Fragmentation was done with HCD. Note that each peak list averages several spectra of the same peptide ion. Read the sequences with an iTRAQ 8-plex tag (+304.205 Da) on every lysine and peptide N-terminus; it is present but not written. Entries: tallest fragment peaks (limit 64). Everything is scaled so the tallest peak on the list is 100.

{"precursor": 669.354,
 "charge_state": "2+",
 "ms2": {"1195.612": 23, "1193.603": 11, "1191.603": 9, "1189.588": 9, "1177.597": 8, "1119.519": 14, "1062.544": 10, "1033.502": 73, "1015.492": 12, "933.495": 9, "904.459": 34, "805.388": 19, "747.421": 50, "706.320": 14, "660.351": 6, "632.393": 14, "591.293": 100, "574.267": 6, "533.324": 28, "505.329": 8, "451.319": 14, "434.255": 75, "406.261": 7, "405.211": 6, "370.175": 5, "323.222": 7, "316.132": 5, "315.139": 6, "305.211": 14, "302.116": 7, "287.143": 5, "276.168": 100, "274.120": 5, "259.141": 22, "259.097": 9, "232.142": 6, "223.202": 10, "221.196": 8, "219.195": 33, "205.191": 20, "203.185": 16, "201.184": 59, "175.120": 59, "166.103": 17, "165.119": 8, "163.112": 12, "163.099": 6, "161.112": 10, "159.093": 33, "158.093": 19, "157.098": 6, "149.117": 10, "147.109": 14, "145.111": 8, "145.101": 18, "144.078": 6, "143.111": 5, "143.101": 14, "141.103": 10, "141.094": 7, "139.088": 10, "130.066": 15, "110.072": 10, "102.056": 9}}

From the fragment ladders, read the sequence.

Converting the precursor at m/z 669.354 (2+) to neutral mass gives 1336.693 Da.

From the C-terminus, the y series, with water plus one proton (19.018) as its origin:
y1 175.120: +156.102 = R
y2 276.168: +101.048 = T
y3 405.211: +129.043 = E
y4 591.293: +186.082 = W
y5 706.320: +115.027 = D
y6 805.388: +99.068 = V
y7 904.459: +99.071 = V
What remains between the final y ion and the whole peptide (MH+)? 433.24 = E with the terminal +304.21

The b ions, taken from the N-terminus, build up from a proton (1.007):
b1 434.255: +433.248 = E with the terminal +304.21
b2 533.324: +99.069 = V
b3 632.393: +99.069 = V
b4 747.421: +115.028 = D
b5 933.495: +186.074 = W
b6 1062.544: +129.049 = E
(MH+ - H2O) less the final b ion: 257.15 = perhaps R + T (order unknown)

This spectrum was matched to EVVDWETR, which has a computed mass of 1336.693 Da.

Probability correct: 99%
Peak assignments: 102.056 immonium E, 158.093 y1-NH3, 159.093 immonium W, 175.120 y1, 259.141 y2-NH3, 274.120 internal-DW-CO, 276.168 y2, 287.143 y4-H2O^2, 302.116 internal-DW, 305.211 whole tag, 316.132 internal-WE, 405.211 y3, 406.261 a1, 434.255 b1, 505.329 a2, 533.324 b2, 574.267 y4-NH3, 591.293 y4, 632.393 b3, 660.351 parent-H2O^2, 706.320 y5, 747.421 b4, 805.388 y6, 904.459 y7, 933.495 b5, 1062.544 b6